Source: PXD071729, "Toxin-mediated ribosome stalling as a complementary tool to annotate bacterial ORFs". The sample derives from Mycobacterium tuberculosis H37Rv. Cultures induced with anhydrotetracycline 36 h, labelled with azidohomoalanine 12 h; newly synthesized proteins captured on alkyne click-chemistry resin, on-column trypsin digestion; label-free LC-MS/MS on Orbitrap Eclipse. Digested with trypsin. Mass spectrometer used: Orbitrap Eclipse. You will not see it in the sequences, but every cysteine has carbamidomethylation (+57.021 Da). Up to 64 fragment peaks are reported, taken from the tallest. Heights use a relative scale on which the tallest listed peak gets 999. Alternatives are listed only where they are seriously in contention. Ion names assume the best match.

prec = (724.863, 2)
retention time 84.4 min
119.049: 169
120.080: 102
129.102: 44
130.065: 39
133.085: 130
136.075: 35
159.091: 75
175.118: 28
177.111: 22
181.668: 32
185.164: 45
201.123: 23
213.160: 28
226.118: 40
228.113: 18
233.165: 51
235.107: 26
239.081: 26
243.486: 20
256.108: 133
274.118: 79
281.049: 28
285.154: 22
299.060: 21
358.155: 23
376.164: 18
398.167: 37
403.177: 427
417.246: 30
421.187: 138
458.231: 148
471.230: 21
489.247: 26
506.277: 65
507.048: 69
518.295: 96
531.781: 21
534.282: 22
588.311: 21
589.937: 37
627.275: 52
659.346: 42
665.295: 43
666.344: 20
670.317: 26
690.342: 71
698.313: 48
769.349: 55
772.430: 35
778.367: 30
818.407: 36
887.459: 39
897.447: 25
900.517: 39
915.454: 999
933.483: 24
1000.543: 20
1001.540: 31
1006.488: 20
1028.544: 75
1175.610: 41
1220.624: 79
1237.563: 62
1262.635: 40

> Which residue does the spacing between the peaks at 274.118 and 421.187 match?
The two peaks differ by 147.069; this matches phenylalanine (F), residue mass 147.068.

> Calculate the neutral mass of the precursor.
1447.711 Da, calculated as (m/z − 1.00728) × 2.

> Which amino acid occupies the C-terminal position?
Lysine, i.e. K.

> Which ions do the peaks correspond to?
y10 = 915.454, b3-18 = 403.177, y10^2+ = 458.231, b3 = 421.187, b2-18 = 256.108, imm F = 120.080, y6 = 518.295, b2 = 274.118, imm W = 159.091, y11 = 1028.544, y8 = 690.342, y1-18 = 129.102, y12 = 1175.610, PQ internal = 226.118, y13 = 1262.635, PQGD internal = 398.167, y9 = 818.407, y5 = 417.246, SF internal = 235.107, y10-18 = 897.447, y2-17 = 201.123, y12^2+ = 588.311

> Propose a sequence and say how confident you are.
WSFIPQGDTGAAAK - very strong

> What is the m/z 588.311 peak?
At m/z 588.311 the ion is y12^2+, which denotes the last 12 residues (FIPQGDTGAAAK), charge 2+.

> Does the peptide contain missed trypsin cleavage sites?
Missed sites: 0.